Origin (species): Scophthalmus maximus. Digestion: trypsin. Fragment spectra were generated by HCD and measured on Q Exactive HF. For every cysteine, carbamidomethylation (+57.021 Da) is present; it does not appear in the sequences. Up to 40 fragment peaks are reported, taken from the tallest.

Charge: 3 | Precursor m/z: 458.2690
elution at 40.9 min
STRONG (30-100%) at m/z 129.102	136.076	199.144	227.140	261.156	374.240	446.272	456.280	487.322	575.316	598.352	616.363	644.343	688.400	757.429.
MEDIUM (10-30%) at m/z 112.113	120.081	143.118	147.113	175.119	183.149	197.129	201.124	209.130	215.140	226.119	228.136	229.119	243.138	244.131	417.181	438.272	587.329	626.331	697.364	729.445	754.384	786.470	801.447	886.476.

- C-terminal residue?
  K, that is, lysine.

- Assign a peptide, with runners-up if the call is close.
  KVVEMGLEILNK
Confidence: confident

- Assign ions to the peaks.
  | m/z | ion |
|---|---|
| 147.113 | y1 |
| 261.156 | y2 |
| 374.240 | y3 |
| 487.322 | y4 |
| 616.363 | y5 |
| 729.445 | y6 |
| 786.470 | y7 |
| 456.280 | b4 |
| 587.329 | b5 |
| 644.343 | b6 |
| 757.429 | b7 |
| 886.476 | b8 |
| 129.102 | y1-H2O |
| 244.131 | y2-NH3 |
| 598.352 | y5-H2O |
| 438.272 | b4-H2O |
| 626.331 | b6-H2O |
| 199.144 | internal VV |
| 201.124 | internal VE-CO |
| 228.136 | internal LN |
| 229.119 | internal VE |
| 417.181 | internal VEMG |

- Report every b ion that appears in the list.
  b4, b5, b6, b7 and b8.

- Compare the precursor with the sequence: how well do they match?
  Against the calculated m/z of 458.2671, the error is +4.1 ppm.